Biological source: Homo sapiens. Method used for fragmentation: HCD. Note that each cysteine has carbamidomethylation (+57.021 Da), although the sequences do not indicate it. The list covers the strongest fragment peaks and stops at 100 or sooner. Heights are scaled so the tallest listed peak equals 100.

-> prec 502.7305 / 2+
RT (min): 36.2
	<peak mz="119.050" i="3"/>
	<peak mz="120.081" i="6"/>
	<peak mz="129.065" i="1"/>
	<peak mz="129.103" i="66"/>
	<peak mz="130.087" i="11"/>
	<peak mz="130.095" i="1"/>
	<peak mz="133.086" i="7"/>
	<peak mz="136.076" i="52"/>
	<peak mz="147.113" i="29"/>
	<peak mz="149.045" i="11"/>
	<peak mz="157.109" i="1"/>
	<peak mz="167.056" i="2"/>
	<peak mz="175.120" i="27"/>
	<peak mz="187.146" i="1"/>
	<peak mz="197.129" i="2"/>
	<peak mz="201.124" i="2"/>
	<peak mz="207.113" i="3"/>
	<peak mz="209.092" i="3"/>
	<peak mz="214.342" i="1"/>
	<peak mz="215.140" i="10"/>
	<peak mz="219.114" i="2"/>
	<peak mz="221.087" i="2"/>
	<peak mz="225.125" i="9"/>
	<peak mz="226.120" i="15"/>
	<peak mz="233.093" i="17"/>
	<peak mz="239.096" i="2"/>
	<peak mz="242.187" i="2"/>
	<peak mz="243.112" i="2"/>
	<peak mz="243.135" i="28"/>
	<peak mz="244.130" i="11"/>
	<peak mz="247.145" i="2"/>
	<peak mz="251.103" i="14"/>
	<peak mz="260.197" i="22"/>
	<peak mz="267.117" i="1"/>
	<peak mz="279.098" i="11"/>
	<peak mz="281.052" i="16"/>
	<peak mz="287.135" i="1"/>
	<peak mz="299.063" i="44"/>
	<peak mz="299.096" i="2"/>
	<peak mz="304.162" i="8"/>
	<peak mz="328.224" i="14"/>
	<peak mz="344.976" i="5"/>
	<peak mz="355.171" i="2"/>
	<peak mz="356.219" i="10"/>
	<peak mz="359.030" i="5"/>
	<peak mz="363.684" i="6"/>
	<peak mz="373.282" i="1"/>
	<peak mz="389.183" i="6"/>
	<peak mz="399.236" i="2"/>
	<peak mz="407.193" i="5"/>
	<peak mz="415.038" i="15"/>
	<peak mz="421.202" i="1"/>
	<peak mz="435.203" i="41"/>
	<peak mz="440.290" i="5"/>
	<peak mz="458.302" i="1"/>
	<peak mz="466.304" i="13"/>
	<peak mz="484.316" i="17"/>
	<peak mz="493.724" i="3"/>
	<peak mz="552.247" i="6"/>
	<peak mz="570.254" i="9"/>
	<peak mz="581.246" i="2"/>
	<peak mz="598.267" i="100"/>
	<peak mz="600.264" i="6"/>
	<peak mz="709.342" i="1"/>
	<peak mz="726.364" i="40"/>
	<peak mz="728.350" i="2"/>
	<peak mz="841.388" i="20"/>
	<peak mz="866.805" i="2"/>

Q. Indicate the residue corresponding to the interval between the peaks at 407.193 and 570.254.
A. Difference 163.061, in line with tyrosine (Y) (residue mass 163.063).

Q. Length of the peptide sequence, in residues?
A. Peptide length = 7 residues.

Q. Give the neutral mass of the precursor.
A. Take the m/z, subtract 1.00728, multiply what remains by 2, and you get 1003.446 Da.

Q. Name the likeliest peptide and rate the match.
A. YDKYMER
Probability: 99%
Also possible: none found

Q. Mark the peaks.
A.
136.08  immonium Y
157.11  y1-H2O
175.12  y1
244.13  internal-DK
251.10  a2
279.10  b2
287.14  y2-NH3
304.16  y2
355.17  y5-NH3++
363.68  y5++
389.18  b3-H2O
407.19  b3
421.20  y6++
435.20  y3
493.72  parent-H2O++
552.25  b4-H2O
570.25  b4
581.25  y4-NH3
598.27  y4
709.34  y5-NH3
726.36  y5
841.39  y6

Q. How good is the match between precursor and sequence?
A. Error +3.1 ppm vs. calculated m/z 502.7289.

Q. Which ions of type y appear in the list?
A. y1, y2, y3, y4, y5 and y6.